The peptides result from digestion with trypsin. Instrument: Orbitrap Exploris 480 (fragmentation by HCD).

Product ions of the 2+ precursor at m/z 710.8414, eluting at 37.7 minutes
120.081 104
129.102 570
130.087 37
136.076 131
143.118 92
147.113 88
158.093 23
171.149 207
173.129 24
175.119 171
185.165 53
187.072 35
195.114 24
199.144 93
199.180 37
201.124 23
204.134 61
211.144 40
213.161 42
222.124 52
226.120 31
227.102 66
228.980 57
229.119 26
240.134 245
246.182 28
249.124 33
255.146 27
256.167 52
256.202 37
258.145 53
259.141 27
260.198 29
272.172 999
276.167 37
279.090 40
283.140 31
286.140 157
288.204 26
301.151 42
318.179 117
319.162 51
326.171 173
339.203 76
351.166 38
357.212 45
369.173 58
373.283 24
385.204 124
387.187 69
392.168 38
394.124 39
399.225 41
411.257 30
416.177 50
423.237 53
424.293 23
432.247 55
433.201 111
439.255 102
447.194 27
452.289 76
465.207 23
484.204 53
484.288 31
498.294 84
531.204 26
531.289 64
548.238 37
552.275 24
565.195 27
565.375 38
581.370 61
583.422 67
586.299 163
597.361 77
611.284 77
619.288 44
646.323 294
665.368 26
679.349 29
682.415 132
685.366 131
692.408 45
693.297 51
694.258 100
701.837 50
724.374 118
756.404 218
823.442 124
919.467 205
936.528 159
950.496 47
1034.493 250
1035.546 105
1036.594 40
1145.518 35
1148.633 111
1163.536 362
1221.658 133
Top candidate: EKEDYAVYFTR
Reliability: 0.99
Calculated monoisotopic mass: 1419.6670 Da
Precursor error: +0.8 ppm
Explained intensity: 30%
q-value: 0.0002
Precursor neutral mass: 1419.668 Da
Order not shown by the fragments: none
Fragment ions: 120.081: Imm-F, 136.076: Imm-Y, 158.093: y1-NH3, 175.119: y1, 240.134: b2-H2O, 258.145: b2, 259.141: y2-NH3, 276.167: y2, 369.173: b3-H2O, 387.187: b3, 423.237: y3, 484.204: b4-H2O, 586.299: y4, 646.323: y10²⁺, 685.366: y5, 701.837: precursor-H2O²⁺, 756.404: y6, 919.467: y7, 1034.493: y8, 1145.518: b9, 1163.536: y9